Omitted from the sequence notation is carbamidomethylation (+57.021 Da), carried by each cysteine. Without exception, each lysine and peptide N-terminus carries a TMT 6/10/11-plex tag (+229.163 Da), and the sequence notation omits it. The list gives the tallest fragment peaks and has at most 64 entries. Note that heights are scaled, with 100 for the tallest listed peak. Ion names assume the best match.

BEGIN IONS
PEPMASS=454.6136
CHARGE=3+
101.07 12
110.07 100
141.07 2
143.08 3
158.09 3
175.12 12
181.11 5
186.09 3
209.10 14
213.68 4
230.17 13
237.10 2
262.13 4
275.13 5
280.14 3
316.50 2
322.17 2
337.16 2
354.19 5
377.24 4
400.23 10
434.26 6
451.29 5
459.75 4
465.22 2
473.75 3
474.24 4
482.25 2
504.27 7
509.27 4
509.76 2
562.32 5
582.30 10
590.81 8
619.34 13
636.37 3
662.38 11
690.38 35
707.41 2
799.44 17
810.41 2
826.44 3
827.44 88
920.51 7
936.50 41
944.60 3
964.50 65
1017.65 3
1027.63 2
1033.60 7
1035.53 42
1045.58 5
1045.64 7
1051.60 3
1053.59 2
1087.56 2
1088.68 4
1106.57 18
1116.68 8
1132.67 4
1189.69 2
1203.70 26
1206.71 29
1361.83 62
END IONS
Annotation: 175.12 (y1) | 1033.60 (y8) | 944.60 (b5) | 1045.64 (b6) | 1116.68 (b7) | 158.09 (y1-NH3) | 1027.63 (b6-H2O) | 1017.65 (a6) | 1088.68 (a7) | 1361.83 (p) | 230.17 (intact tag)
Best candidate: VNKGSTAAR - 0.90
Chemical formula: C52[13C]8H106N16[15N]2O17
Calculated mass: 1360.8192 Da
Mass error: -0.2 ppm
Matched intensity: 16%
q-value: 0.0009
Source protein: Pescadillo homolog (PES1, O00541)
Residues: 54-62
Organism: Homo sapiens

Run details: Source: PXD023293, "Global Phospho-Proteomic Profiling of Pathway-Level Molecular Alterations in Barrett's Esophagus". The sample under study is from Homo sapiens. Conditions of this sample: material: esophageal biopsy; multiplexed: Barrett's esophagus, paired adjacent normal and non-Barrett's control biopsies. Proteins were proteolysed with trypsin. Instrument of acquisition: Q Exactive HF-X. Charge deconvolution was applied to those fragments whose charge was readable.